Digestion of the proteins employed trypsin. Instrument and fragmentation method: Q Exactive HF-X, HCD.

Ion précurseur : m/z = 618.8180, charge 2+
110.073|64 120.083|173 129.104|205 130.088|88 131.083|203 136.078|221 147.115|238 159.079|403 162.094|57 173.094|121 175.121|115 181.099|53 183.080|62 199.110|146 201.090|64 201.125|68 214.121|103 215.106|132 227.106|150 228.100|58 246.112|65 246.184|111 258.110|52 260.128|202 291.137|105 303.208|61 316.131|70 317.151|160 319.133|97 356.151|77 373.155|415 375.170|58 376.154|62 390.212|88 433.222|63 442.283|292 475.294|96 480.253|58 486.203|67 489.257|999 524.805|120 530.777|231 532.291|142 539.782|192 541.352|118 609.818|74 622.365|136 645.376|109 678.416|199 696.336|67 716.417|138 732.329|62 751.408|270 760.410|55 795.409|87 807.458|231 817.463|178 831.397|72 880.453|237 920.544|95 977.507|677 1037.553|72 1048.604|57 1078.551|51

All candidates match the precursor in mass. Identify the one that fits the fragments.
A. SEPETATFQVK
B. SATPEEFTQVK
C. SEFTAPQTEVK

B: SATPEEFTQVK.

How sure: 99%
Labelled peaks: 120.083 F immonium, 129.104 y1-H2O, 130.088 y1-NH3, 131.083 a2, 147.115 y1, 159.079 b2, 173.094 internal AT, 181.099 internal TP-H2O, 199.110 internal TP, 227.106 internal PE, 246.184 y2, 260.128 b3, 356.151 internal PEE, 475.294 y4, 480.253 y8-H2O++, 489.257 y8++, 530.777 y9-H2O++, 539.782 y9++, 622.365 y5, 732.329 internal PEEFTQ, 751.408 y6, 880.453 y7, 977.507 y8, 1078.551 y9